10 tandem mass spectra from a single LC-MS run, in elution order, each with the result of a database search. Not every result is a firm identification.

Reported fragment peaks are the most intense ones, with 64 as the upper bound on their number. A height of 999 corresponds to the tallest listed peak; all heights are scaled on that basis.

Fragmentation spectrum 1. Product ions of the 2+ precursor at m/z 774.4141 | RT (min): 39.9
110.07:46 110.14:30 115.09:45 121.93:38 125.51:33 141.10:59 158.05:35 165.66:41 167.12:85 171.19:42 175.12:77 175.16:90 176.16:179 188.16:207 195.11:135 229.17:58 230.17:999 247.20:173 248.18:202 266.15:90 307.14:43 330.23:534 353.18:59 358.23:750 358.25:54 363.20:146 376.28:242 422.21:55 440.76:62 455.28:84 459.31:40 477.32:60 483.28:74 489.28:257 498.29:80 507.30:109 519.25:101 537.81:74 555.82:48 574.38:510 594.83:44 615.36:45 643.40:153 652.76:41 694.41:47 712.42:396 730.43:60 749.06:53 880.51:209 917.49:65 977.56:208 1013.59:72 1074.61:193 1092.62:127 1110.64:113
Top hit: (tmt)-QPPPASS(ph)PTK(tmt) [0.95]; else (tmt)-QPPPAS(ph)SPTK(tmt) [0.05]
Annotation (first sequence): {"intact tag": 230.17, "int PPA": 266.15, "a1": 330.23, "int PPAS": 353.18, "b1": 358.23, "int PPPA": 363.20, "y1": 376.28, "b2": 455.28, "y2-H2O": 459.31, "y2": 477.32, "y8-H3PO4 2+": 498.29, "y3": 574.38, "y4-H3PO4": 643.40, "y5-H3PO4": 730.43, "y9-H3PO4": 1092.62}

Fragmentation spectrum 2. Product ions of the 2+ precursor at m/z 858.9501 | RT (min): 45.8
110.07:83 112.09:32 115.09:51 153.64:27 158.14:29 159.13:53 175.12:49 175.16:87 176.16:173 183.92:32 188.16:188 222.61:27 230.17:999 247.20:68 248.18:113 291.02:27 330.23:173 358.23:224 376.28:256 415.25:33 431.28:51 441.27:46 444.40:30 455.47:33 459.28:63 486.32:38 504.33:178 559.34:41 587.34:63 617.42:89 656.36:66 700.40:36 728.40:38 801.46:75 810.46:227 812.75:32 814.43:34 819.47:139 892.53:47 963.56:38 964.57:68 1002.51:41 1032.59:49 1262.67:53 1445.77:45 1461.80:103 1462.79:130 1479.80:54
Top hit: (tmt)-QTQS(ph)ASSTLQK(tmt) [0.99]
Annotation: {"intact tag": 230.17, "a1": 330.23, "b1": 358.23, "y1": 376.28, "a2": 431.28, "b2-H2O": 441.27, "b2": 459.28, "y2-H2O": 486.32, "y2": 504.33, "a3": 559.34, "b3": 587.34, "y3": 617.42, "b4-H3PO4": 656.36, "b6-H3PO4": 814.43, "y6": 892.53, "y7": 963.56, "b8-H3PO4": 1002.51, "y8-H3PO4": 1032.59}

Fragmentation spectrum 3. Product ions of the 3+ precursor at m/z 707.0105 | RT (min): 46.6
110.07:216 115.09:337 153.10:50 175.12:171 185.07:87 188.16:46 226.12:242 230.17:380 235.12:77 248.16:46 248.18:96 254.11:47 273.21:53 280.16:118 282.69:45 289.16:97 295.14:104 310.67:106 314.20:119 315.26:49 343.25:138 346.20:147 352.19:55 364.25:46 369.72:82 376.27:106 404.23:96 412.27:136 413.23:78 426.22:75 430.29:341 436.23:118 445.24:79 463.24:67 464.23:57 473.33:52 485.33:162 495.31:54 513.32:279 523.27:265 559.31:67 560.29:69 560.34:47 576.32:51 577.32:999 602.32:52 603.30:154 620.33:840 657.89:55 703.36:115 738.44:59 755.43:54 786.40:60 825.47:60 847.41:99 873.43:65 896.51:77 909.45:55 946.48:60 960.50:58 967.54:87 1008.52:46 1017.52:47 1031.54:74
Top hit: (tmt)-LSM(ox)PQSAAVSTT(ph)PPHNR [0.85]; else (tmt)-LSM(ox)PQS(ph)AAVSTTPPHNR [0.10]
Annotation (first sequence): {"imm. H": 110.07, "y1": 175.12, "int PQ": 226.12, "intact tag": 230.17, "int PH": 235.12, "y2": 289.16, "y5 2+": 310.67, "a1": 315.26, "b1": 343.25, "y6-H3PO4 2+": 352.19, "b2-H2O": 412.27, "y3": 426.22, "b2": 430.29, "b3-CH4SO": 513.32, "y4": 523.27, "b3-H2O": 559.31, "b3": 577.32, "y5-NH3": 603.30, "y5": 620.33, "y6-H3PO4": 703.36, "b5-CH4SO": 738.44, "b6-CH4SO": 825.47, "b7-CH4SO": 896.51, "b7": 960.50, "b8-CH4SO": 967.54, "b8": 1031.54}

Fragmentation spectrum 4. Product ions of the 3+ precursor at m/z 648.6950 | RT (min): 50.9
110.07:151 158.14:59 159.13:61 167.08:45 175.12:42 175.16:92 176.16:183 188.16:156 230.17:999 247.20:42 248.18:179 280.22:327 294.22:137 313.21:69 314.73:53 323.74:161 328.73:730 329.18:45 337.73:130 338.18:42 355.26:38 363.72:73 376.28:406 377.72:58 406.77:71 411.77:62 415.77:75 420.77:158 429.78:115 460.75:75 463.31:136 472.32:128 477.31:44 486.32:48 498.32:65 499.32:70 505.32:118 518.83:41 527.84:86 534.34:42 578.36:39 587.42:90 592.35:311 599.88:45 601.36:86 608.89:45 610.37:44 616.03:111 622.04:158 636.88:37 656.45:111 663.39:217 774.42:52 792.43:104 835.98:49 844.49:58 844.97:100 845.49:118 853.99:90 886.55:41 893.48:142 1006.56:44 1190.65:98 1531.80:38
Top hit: (tmt)-K(tmt)S(ph)PSLTEASEK(tmt) [0.99]
Annotation: {"intact tag": 230.17, "b1 2+": 294.22, "b2-H3PO4 2+": 328.73, "y1": 376.28, "b2 2+": 377.72, "b4-H3PO4 2+": 420.77, "b4-H2O 2+": 460.75, "b5-H3PO4 2+": 477.31, "y2": 505.32, "b6-H3PO4 2+": 527.84, "b1": 587.42, "y3": 592.35, "prec-H3PO4 3+": 616.03, "b2-H3PO4": 656.45, "y4": 663.39, "y5-H2O": 774.42, "y5": 792.43, "y6": 893.48, "y7": 1006.56, "y9": 1190.65}

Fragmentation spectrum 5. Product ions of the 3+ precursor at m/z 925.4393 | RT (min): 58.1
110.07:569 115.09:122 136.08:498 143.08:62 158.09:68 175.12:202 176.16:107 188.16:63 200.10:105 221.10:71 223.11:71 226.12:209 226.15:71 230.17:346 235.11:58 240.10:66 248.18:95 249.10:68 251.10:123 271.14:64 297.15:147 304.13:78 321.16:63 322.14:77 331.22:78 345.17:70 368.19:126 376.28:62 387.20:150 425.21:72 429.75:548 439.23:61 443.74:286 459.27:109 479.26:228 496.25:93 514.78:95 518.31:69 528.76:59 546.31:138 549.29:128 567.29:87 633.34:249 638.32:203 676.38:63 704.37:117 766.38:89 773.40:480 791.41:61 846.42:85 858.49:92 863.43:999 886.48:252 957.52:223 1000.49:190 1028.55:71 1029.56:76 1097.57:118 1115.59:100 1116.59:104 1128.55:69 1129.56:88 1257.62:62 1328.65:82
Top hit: (tmt)-TQSSAS(ph)LAASYAAQQHPQAAASYR [0.99]
Annotation: {"imm. H": 110.07, "int AA-CO": 115.09, "imm. Y": 136.08, "int AA": 143.08, "y1-NH3": 158.09, "y1": 175.12, "int AQ": 200.10, "int SY-CO": 223.11, "int PQ": 226.12, "intact tag": 230.17, "int YA": 235.11, "int SY": 251.10, "int AAQ": 271.14, "int PQA": 297.15, "int ASY-H2O": 304.13, "y2-NH3": 321.16, "int ASY": 322.14, "b1": 331.22, "int PQAA": 368.19, "y3": 425.21, "int PQAAA": 439.23, "b2": 459.27, "y4": 496.25, "a3": 518.31, "b3": 546.31, "y5": 567.29, "b4": 633.34, "y6": 638.32, "a5": 676.38, "b5": 704.37, "y7": 766.38, "b6-H3PO4": 773.40, "y8-NH3": 846.42, "y8": 863.43, "b7-H3PO4": 886.48, "b8-H3PO4": 957.52, "y9": 1000.49, "b9-H3PO4": 1028.55, "b9-H3PO4 iso1": 1029.56, "b10-H3PO4": 1115.59, "b10-H3PO4 iso1": 1116.59, "y10": 1128.55, "y10 iso1": 1129.56}

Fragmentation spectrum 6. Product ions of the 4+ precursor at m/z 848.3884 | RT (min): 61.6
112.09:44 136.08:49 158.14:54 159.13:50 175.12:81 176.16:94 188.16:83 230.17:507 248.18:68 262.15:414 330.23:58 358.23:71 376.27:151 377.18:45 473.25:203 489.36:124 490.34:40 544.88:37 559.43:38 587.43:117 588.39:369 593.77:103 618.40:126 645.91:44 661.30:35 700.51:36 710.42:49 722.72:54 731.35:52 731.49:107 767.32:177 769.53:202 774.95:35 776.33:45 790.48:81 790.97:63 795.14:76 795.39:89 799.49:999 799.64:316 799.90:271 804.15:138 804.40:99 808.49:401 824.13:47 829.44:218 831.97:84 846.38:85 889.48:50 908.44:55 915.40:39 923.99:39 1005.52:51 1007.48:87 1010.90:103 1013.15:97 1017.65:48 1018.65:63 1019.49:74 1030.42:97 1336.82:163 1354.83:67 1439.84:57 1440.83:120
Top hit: (tmt)-QNGSNDSDRY(ph)S(ph)DNEEDSK(tmt)IELK(tmt) [0.35]; else (tmt)-QNGS(ph)NDSDRYS(ph)DNEEDSK(tmt)IELK(tmt) [0.25]; else (tmt)-QNGSNDS(ph)DRYS(ph)DNEEDSK(tmt)IELK(tmt) [0.25]; else (tmt)-QNGS(ph)NDS(ph)DRYSDNEEDSK(tmt)IELK(tmt) [0.05]
Annotation (first sequence): {"imm. R-NH3": 112.09, "imm. Y": 136.08, "intact tag": 230.17, "a1": 330.23, "b1": 358.23, "y1": 376.27, "y2": 489.36, "y5 2+": 544.88, "y6 2+": 588.39, "b9-NH3 2+": 593.77, "y3": 618.40, "y7 2+": 645.91, "y8 2+": 710.42, "y4": 731.49, "y9 2+": 774.95, "y10 2+": 831.97, "y11 2+": 889.48, "b7-NH3": 915.40, "y12-H3PO4 2+": 923.99, "b8-NH3": 1030.42}

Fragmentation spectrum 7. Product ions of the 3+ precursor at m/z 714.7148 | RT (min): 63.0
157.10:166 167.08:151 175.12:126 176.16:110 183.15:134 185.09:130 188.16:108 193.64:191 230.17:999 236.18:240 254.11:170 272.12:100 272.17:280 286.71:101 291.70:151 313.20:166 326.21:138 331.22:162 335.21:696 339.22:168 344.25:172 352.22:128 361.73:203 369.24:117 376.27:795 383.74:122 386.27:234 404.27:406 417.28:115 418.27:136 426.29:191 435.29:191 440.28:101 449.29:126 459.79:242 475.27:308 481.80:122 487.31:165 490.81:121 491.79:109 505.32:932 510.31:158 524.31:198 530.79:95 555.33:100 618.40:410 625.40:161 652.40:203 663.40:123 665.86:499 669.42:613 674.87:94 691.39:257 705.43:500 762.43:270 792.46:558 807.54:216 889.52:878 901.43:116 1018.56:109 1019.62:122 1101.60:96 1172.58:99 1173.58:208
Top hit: (tmt)-RIT(ph)SPLM(ox)EPSSIEK(tmt) [0.55]; else (tmt)-RITS(ph)PLM(ox)EPSSIEK(tmt) [0.45]
Annotation (first sequence): {"int SP-CO": 157.10, "int SP-H2O": 167.08, "int SP": 185.09, "b1 2+": 193.64, "intact tag": 230.17, "int PSS-H2O": 254.11, "int PSS": 272.12, "b3-H3PO4 2+": 291.70, "b4-H3PO4 2+": 335.21, "y1": 376.27, "b5-H3PO4 2+": 383.74, "b1": 386.27, "b6-H3PO4 2+": 440.28, "y2-H2O": 487.31, "y2": 505.32, "y3": 618.40, "b4-H3PO4": 669.42, "y4": 705.43, "y5": 792.46, "y6": 889.52, "y7": 1018.56, "y8-CH4SO": 1101.60}

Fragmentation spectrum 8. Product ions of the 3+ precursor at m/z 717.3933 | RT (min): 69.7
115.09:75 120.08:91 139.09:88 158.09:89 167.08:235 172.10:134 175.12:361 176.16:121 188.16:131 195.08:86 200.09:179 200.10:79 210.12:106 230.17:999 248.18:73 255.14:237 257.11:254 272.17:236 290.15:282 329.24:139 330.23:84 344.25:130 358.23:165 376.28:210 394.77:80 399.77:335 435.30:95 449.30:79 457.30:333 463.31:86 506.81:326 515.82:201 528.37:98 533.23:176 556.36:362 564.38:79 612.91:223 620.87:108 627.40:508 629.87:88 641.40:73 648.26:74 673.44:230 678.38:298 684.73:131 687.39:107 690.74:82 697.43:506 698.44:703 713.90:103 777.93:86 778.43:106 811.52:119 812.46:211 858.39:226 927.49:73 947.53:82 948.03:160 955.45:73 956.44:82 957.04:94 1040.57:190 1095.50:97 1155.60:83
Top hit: (tmt)-QK(tmt)T(ph)VDIDDAQILPR [0.99]
Annotation: {"y1-NH3": 158.09, "y1": 175.12, "intact tag": 230.17, "y2-NH3": 255.14, "y2": 272.17, "a1": 330.23, "b1": 358.23, "b3-H3PO4 2+": 399.77, "b4-H3PO4 2+": 449.30, "b5-H3PO4 2+": 506.81, "b7-H3PO4 2+": 620.87, "b8-H3PO4 2+": 678.38, "prec-H3PO4 3+": 684.73, "y6": 697.43, "b9-H3PO4 2+": 713.90, "b10-H3PO4 2+": 777.93, "b10-H3PO4 2+ iso1": 778.43, "y7": 812.46, "y8": 927.49, "y9": 1040.57, "y10": 1155.60}

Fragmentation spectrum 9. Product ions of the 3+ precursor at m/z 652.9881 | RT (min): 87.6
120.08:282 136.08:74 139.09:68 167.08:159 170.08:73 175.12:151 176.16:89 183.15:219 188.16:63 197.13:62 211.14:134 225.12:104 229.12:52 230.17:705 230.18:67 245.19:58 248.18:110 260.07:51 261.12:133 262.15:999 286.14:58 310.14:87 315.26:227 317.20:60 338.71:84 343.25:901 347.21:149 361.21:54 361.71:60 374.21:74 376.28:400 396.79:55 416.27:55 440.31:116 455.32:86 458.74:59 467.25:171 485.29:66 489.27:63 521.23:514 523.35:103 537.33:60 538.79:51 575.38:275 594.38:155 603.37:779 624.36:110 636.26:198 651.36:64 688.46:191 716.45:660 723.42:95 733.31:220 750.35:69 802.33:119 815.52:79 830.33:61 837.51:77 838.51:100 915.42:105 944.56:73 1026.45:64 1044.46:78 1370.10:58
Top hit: (tmt)-LPYLVELS(ph)PDGSDSR [0.99]
Annotation: {"imm. Y": 136.08, "y1": 175.12, "int VE": 229.12, "intact tag": 230.17, "int PY": 261.12, "y2": 262.15, "a1": 315.26, "b1": 343.25, "int PYL": 374.21, "b2": 440.31, "y5": 521.23, "a3": 575.38, "b3": 603.37, "y6": 636.26, "a4": 688.46, "b4": 716.45, "y7": 733.31, "y8-H3PO4": 802.33, "b5": 815.52, "y9-H3PO4": 915.42, "b6": 944.56, "y10-H3PO4": 1044.46}

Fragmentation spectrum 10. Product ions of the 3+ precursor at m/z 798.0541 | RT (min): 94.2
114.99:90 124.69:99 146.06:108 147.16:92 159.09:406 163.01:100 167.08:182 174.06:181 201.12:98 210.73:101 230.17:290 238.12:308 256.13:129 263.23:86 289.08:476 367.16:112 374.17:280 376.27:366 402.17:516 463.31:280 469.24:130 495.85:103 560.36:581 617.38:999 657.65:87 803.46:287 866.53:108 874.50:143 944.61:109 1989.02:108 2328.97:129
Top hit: (ac)-MDLVGVAS(ph)PEPGTAAAWGPSK(tmt) [0.70]; else (ac)-MDLVGVASPEPGT(ph)AAAWGPSK(tmt) [0.15]
Annotation (first sequence): {"a1": 146.06, "imm. W": 159.09, "b1": 174.06, "intact tag": 230.17, "int PGT-H2O": 238.12, "int PGT": 256.13, "b2": 289.08, "a3": 374.17, "y1": 376.27, "b3": 402.17, "y2": 463.31, "int PGTAAA": 469.24, "y3": 560.36, "y4": 617.38, "y5": 803.46, "y6": 874.50}

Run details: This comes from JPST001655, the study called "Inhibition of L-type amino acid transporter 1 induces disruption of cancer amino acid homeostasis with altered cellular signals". Sample source (organism): Homo sapiens. Phosphoproteomics of three human biliary tract cancer cell lines treated briefly with the LAT1 inhibitor JPH203 versus untreated controls. Cells were treated for 15 or 30 minutes to find immediate phosphorylation signaling changes. Sample conditions: material: biliary tract cancer cells; strain: KKU-213; time: 30 min; extract: Fe(III)-IMAC phosphopeptide enrichment. Cleavage enzyme: trypsin. MS/MS acquired on Q Exactive.